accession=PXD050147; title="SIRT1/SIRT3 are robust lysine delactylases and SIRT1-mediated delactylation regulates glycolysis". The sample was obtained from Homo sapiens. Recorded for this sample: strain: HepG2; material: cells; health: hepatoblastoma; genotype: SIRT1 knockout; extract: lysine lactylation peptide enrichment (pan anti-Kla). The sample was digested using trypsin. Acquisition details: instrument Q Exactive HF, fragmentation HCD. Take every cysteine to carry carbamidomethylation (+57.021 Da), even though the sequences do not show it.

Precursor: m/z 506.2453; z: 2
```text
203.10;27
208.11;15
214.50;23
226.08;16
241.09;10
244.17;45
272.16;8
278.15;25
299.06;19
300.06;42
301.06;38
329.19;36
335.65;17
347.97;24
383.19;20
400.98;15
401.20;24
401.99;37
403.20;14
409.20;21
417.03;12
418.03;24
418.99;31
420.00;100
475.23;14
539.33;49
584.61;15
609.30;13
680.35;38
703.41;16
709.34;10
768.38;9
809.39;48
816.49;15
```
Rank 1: TTEAK[Lactyl]MMK, fairly confident
Chemical formula: C41H74N10O15S2
Theoretical neutral mass: 1010.4777 Da
Mass error: -1.6 ppm
Protein match: Zinc finger Ran-binding domain-containing protein 2 (ZRANB2, O95218)
Taxon: Homo sapiens
Measured neutral mass: 1010.476 Da
Peaks accounted for:
809.39 y_6
680.35 y_5
203.10 b_2
278.15 y_2
409.20 y_3